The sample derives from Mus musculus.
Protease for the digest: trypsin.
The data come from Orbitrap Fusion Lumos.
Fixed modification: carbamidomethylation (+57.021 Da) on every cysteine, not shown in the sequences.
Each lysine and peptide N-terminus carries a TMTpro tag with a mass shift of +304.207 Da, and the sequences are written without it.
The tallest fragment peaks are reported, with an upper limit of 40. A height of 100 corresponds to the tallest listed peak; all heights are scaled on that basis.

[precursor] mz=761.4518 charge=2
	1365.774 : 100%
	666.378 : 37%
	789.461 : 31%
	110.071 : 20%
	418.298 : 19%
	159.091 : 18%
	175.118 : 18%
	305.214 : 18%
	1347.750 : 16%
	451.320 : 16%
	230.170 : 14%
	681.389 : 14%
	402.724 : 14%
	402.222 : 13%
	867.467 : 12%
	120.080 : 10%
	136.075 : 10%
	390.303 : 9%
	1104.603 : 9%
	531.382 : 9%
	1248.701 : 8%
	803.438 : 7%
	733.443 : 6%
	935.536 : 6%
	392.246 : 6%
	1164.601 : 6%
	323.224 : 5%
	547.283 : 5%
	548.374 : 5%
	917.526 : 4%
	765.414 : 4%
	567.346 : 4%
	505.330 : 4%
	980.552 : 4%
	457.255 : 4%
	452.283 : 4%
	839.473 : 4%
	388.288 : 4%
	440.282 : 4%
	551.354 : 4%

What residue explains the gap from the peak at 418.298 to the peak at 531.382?
The match is leucine or isoleucine (L/I): gap 113.084, residue mass 113.084.

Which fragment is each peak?
175.118 -> y1+ | 789.461 -> y6+ | 1104.603 -> y9+ | 418.298 -> b1+ | 531.382 -> b2+ | 733.443 -> b4+ | 935.536 -> b6+ | 457.255 -> y3-NH3+ | 917.526 -> b6-H2O+ | 390.303 -> a1+ | 159.091 -> W immonium | 305.214 -> tag ion

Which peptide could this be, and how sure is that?
ILSDTTLWLR
How sure: near certain

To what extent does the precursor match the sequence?
Error in ppm: +0.2 (calculated m/z 761.4516).

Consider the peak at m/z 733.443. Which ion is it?
The signal at m/z 733.443 corresponds to b4+, namely the first 4 residues (ILSD), charge 1+.